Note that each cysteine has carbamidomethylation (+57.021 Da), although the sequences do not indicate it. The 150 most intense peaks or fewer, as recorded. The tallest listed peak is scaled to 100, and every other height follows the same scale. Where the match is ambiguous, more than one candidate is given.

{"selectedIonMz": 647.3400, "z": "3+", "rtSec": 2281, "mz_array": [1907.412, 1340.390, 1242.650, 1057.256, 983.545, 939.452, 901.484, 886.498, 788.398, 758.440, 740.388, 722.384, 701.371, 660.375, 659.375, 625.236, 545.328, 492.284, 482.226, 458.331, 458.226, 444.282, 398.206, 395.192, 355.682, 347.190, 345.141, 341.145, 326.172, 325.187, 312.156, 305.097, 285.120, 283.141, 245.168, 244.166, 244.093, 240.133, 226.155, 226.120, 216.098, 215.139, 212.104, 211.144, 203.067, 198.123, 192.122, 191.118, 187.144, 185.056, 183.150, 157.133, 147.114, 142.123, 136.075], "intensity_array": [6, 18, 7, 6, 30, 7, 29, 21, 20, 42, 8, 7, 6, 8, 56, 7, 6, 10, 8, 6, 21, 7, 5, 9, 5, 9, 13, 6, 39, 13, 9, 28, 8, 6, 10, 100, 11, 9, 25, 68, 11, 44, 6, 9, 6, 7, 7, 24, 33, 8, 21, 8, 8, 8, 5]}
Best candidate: LTDQPLDSSPQVNTSLPK (prob. 99%)
Theoretical neutral mass: 1938.9898 Da; Precursor error: +4.3 ppm; Bonds covered: 10 of 17; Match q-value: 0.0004; Source protein: 3-isopropylmalate dehydratase (SMACR_01760, A0A8S8ZY95); Neutral mass: 1938.998 Da; Stretches of unproven order: L1-T2, D3-Q4, P5-S9, S15-L16
Interpreted peaks: 147.11: y(1), 244.17: y(2), 444.28: y(4), 545.33: y(5), 659.38: y(6), 758.44: y(7), 886.50: y(8), 983.55: y(9), 492.28: y(9)++, 215.14: b(2), 458.23: b(4), 226.16: y(2)-H2O, 312.16: b(3)-H2O, 939.45: b(9)-H2O, 187.14: a(2), 183.15: PL-CO internal, 185.06: DS-H2O internal, 198.12: QP-CO internal, 203.07: DS internal, 211.14: PL internal, 216.10: NT internal, 226.12: QP internal, 244.09: DQ internal, 325.19: PQV internal, 326.17: PLD internal, 341.15: DQP internal, 345.14: TDQ internal, 245.17: y(2) isotope, 660.38: y(6) isotope

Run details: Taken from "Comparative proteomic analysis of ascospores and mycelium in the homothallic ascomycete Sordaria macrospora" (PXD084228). The sample derives from Sordaria macrospora. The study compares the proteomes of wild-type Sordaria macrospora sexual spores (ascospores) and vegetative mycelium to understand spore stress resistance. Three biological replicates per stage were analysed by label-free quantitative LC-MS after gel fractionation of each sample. Sample details: genotype: wild type; medium: SWG medium. enzyme=trypsin. The mass spectrometer used was Q Exactive HF, with HCD as the fragmentation method.